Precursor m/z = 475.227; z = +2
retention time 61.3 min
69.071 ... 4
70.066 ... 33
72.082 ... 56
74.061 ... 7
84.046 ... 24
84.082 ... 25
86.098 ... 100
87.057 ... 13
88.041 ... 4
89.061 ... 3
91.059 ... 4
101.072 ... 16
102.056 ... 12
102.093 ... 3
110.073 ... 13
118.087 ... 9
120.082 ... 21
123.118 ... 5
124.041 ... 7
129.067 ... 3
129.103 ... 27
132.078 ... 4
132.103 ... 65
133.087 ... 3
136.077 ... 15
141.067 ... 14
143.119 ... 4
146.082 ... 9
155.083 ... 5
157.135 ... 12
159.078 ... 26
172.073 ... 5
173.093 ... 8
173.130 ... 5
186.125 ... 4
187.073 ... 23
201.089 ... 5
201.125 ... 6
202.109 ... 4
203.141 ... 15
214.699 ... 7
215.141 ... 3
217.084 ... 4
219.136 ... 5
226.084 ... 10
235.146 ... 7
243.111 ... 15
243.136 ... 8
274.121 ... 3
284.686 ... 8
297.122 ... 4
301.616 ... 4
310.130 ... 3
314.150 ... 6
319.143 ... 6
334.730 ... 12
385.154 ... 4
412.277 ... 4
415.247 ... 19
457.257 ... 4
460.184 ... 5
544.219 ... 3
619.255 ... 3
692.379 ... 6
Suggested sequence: GENGFNQAI
Estimated confidence: 0.98
PTMs: none
Calculated mass: 948.4301 Da
Explained intensity: 43%
Bond coverage: 4 of 8
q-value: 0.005
Organism: Homo sapiens
Measured neutral mass: 948.439 Da
Order taken from the database: G1-E2, N3-N6
Peaks accounted for:
69.071 ... 4 <?>
70.066 ... 33 <?>
72.082 ... 56 <?>
74.061 ... 7 <?>
84.046 ... 24 <imm(E-H2O)>
84.082 ... 25 <?>
86.098 ... 100 <imm(L/I)>
87.057 ... 13 <imm(N)>
88.041 ... 4 <?>
89.061 ... 3 <?>
91.059 ... 4 <?>
101.072 ... 16 <imm(Q)>
102.056 ... 12 <imm(E)>
102.093 ... 3 <?>
110.073 ... 13 <?>
118.087 ... 9 <?>
120.082 ... 21 <imm(F)>
123.118 ... 5 <?>
124.041 ... 7 <?>
129.067 ... 3 <?>
129.103 ... 27 <?>
132.078 ... 4 <?>
132.103 ... 65 <y1>
133.087 ... 3 <?>
136.077 ... 15 <?>
141.067 ... 14 <?>
143.119 ... 4 <?>
146.082 ... 9 <?>
155.083 ... 5 <?>
157.135 ... 12 <?>
159.078 ... 26 <a2>
172.073 ... 5 <?>
173.093 ... 8 <?>
173.130 ... 5 <?>
186.125 ... 4 <?>
187.073 ... 23 <b2>
201.089 ... 5 <?>
201.125 ... 6 <?>
202.109 ... 4 <?>
203.141 ... 15 <y2>
214.699 ... 7 <?>
215.141 ... 3 <?>
217.084 ... 4 <?>
219.136 ... 5 <?>
226.084 ... 10 <?>
235.146 ... 7 <?>
243.111 ... 15 <?>
243.136 ... 8 <?>
274.121 ... 3 <?>
284.686 ... 8 <?>
297.122 ... 4 <?>
301.616 ... 4 <?>
310.130 ... 3 <?>
314.150 ... 6 <internal-NQA>
319.143 ... 6 <internal-NGF>
334.730 ... 12 <?>
385.154 ... 4 <?>
412.277 ... 4 <?>
415.247 ... 19 <?>
457.257 ... 4 <?>
460.184 ... 5 <?>
544.219 ... 3 <?>
619.255 ... 3 <b6>
692.379 ... 6 <?>

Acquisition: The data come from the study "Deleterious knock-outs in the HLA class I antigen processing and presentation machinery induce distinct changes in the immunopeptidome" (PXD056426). Sampled organism(s): Homo sapiens. Was there a digestion step? No, the peptides were measured without protease treatment. The peptide ions were fragmented by HCD; the mass spectrometer was Q Exactive HF.